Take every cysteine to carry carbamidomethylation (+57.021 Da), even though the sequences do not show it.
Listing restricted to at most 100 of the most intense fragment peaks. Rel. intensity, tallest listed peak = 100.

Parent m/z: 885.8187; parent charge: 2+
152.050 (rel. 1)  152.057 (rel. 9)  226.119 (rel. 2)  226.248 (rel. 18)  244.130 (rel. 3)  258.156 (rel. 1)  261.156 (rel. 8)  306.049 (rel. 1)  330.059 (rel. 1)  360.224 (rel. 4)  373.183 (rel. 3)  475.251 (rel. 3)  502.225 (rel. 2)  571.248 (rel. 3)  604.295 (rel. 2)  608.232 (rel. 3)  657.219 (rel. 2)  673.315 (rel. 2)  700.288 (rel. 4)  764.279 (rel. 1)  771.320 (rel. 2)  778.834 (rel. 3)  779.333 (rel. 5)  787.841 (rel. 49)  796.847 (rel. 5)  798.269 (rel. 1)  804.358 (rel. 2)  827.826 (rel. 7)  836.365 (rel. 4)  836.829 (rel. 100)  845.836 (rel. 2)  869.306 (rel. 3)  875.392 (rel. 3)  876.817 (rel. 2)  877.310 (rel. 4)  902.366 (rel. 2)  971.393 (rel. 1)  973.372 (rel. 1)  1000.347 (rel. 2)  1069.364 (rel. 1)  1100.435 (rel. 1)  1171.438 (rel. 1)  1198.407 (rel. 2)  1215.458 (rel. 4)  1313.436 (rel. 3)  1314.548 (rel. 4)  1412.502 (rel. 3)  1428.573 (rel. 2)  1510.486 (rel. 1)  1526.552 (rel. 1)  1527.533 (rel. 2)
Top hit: RTDES(+79.97)EAMS(+79.97)EDVNK
Match confidence: 0.99
Mods: phosphorylation on S5 and phosphorylation on S9
Theoretical neutral mass: 1769.6216 Da
Backbone bonds with an ion: 10 of 13
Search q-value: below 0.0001
Order not fixed by the main ion series: R1-T2, S5-E6, N13-K14
Labelled peaks: 244.130 is y2-NH3, 258.156 is b2, 261.156 is y2, 360.224 is y3, 373.183 is b3, 475.251 is y4, 502.225 is b4, 571.248 is b5-H3PO4, 604.295 is y5, 657.219 is b11-H3PO4++, 673.315 is y6-H3PO4, 700.288 is b6-H3PO4, 771.320 is b7-H3PO4, 798.269 is b6, 804.358 is y7-H3PO4, 836.829 is precursor-H3PO4++, 869.306 is b7, 875.392 is y8-H3PO4, 876.817 is precursor-H2O++, 877.310 is precursor-NH3++, 902.366 is b8-H3PO4, 973.372 is y8, 1000.347 is b8, 1069.364 is b9-H3PO4, 1171.438 is y10-H3PO4, 1198.407 is b10-H3PO4, 1313.436 is b11-H3PO4, 1412.502 is b12-H3PO4, 1510.486 is b12, 1526.552 is b13-H3PO4

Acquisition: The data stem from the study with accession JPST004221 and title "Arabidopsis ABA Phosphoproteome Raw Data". The sample comes from Arabidopsis thaliana. Sample details: strain: Col-0; genotype: wild type; material: root; treatment: abscisic acid (ABA); dose: 50 µM; time: 0 min; extract: phosphopeptide enrichment (HAMMOC). Proteins were digested with trypsin. Recorded with HCD fragmentation (instrument: Q Exactive).